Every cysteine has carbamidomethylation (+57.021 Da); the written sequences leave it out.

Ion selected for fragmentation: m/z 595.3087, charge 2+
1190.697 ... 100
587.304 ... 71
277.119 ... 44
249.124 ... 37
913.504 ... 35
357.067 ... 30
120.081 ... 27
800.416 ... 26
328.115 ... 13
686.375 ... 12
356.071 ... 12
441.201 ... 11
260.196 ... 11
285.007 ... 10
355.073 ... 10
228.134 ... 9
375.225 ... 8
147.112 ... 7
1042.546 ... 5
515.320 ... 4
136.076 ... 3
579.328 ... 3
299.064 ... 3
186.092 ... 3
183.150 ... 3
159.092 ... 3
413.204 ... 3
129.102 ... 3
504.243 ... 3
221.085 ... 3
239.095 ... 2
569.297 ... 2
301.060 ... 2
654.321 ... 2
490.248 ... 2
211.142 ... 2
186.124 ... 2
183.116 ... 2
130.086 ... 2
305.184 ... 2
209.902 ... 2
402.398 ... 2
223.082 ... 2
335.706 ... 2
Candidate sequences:
1. FEINVPDDLK (confidence 99%)
Molecular formula: C54H84N12O18
Monoisotopic mass: 1188.6027 Da
Precursor error: +0.2 ppm
Backbone bonds with an ion: 9 of 9
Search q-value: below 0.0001
From protein: Fragile X mental retardation syndrome-related protein 1 (LOC113496729, A0A7E5VU29)
Residues: 130-139
Measured neutral mass: 1188.603 Da
Stretches of unproven order: none
Assignments: 120.081 -> imm. F; 129.102 -> y1-H2O; 130.086 -> y1-NH3; 147.112 -> y1; 228.134 -> IN internal; 249.124 -> a2; 260.196 -> y2; 277.119 -> b2; 328.115 -> PDD internal; 375.225 -> y3; 441.201 -> PDDL internal; 490.248 -> y4; 504.243 -> b4; 569.297 -> y5-H2O; 587.304 -> y5; 686.375 -> y6; 800.416 -> y7; 913.504 -> y8; 1042.546 -> y9

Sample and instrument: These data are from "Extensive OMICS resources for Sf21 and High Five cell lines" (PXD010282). The study covers Spodoptera frugiperda and Trichoplusia ni. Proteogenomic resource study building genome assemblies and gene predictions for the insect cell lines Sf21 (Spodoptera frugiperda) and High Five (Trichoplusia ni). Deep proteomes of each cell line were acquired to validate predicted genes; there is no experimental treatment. Recorded for this sample: strain: High Five; material: cells; extract: tryptic peptides, high pH reversed-phase prefractionated; method: MaxQuant Andromeda peak list, HCD FTMS. Peptides were generated by digestion with trypsin. Fragment m/z values are singly charged equivalents where a charge could be assigned, and as recorded otherwise.